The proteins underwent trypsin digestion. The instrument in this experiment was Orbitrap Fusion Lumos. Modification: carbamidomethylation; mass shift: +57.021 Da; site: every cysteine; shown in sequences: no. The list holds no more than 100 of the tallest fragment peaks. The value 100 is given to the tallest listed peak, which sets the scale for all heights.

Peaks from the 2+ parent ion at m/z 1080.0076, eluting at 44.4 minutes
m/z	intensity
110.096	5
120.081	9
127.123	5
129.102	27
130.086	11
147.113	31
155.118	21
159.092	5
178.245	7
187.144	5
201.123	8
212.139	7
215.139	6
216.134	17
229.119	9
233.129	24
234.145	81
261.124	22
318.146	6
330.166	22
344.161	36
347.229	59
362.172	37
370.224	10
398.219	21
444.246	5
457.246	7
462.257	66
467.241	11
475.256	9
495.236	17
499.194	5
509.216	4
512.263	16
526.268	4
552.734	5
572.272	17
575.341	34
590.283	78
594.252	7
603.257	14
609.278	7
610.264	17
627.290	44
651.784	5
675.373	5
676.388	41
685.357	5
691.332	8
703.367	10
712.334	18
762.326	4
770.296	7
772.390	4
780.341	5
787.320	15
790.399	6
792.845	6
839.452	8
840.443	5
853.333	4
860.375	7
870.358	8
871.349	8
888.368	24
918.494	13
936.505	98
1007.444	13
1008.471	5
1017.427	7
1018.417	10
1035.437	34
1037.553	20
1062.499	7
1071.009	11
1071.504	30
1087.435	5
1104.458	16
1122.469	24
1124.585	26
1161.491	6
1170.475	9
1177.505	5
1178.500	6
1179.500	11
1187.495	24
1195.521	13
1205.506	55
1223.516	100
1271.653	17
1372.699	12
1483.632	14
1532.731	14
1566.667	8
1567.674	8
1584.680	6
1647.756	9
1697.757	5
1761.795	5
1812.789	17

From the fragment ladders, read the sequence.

For the precursor at m/z 1080.0076 in charge state 2+, the neutral mass is 2158.001 Da.

y series, reading in from the C-terminus, initial value water plus a proton (19.018):
y1 147.113: +128.095 = K
y2 234.145: +87.032 = S
y3 347.229: +113.084 = L/I
y4 462.257: +115.028 = D
y5 575.341: +113.084 = L/I
y6 676.388: +101.047 = T
y7 839.452: +163.064 = Y
y8 936.505: +97.053 = P
y9 1037.553: +101.048 = T
y10 1124.585: +87.032 = S
y11 1271.653: +147.068 = F
y12 1372.699: +101.046 = T
y13 1532.731: +160.032 = C(+57.02)
y14 1647.756: +115.025 = D
y15 1761.795: +114.039 = N
From the final y ion to the whole peptide (MH+): 397.21 = an unassigned stretch

b series read N-terminus first; origin at a proton (1.007):
b1 155.118: +154.111 = K with the terminal +26.02
b2 212.139: +57.021 = G
b3 398.219: +186.080 = W
b4 512.263: +114.044 = N
b5 627.290: +115.027 = D
b6 787.320: +160.030 = C(+57.02)
b7 888.368: +101.048 = T
b8 1035.437: +147.069 = F
b9 1122.469: +87.032 = S
b10 1223.516: +101.047 = T
b12 1483.632: +260.116 = perhaps L/I + M(+15.99), or P + Y (order unknown)
b13 1584.680: +101.048 = T
b14 1697.757: +113.077 = L/I
b15 1812.789: +115.032 = D
From the final b ion to the whole peptide (MH+ minus water): 328.21 = an unassigned stretch

(+26.02)-KGWNDCTFSTPYTLDLSK is the matched peptide, and its calculated mass is 2158.004 Da. The masses do not tell L from I, so that choice is not read from the ladders.

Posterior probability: 0.90
Fragment matches: immonium F (120.081), a1+ (127.123), y1-H2O+ (129.102), y1-NH3+ (130.086), y1+ (147.113), b1+ (155.118), immonium W (159.092), internal TL-CO (187.144), internal LS (201.123), b2+ (212.139), internal TL (215.139), y2-H2O+ (216.134), internal LD (229.119), internal PY-CO (233.129), y2+ (234.145), internal PY (261.124), internal TLD (330.166), internal TPY-H2O (344.161), y3+ (347.229), internal TPY (362.172), a3+ (370.224), b3+ (398.219), y4-H2O+ (444.246), y4+ (462.257), internal PYTL (475.256), b4-NH3+ (495.236), b4+ (512.263), b9-H2O++ (552.734), y5+ (575.341), internal PYTLD (590.283), b10-H2O++ (603.257), b5-H2O+ (609.278), b5-NH3+ (610.264), b5+ (627.290), b11-H2O++ (651.784), y6+ (676.388), internal PYTLDL (703.367), b6-NH3+ (770.296), b6+ (787.320), b13++ (792.845), y7+ (839.452), a7+ (860.375), b7-H2O+ (870.358), b7-NH3+ (871.349), b7+ (888.368), y8-H2O+ (918.494), y8+ (936.505), a8+ (1007.444), b8-H2O+ (1017.427), b8-NH3+ (1018.417), b8+ (1035.437), y9+ (1037.553), prec-H2O++ (1071.009), prec-NH3++ (1071.504), b9-H2O+ (1104.458), b9+ (1122.469), y10+ (1124.585), a10+ (1195.521), b10-H2O+ (1205.506), b10+ (1223.516), y11+ (1271.653), y12+ (1372.699), b12+ (1483.632), y13+ (1532.731), b13-H2O+ (1566.667), b13-H2O+ 13C (1567.674), b13+ (1584.680), y14+ (1647.756), b14+ (1697.757), y15+ (1761.795), b15+ (1812.789)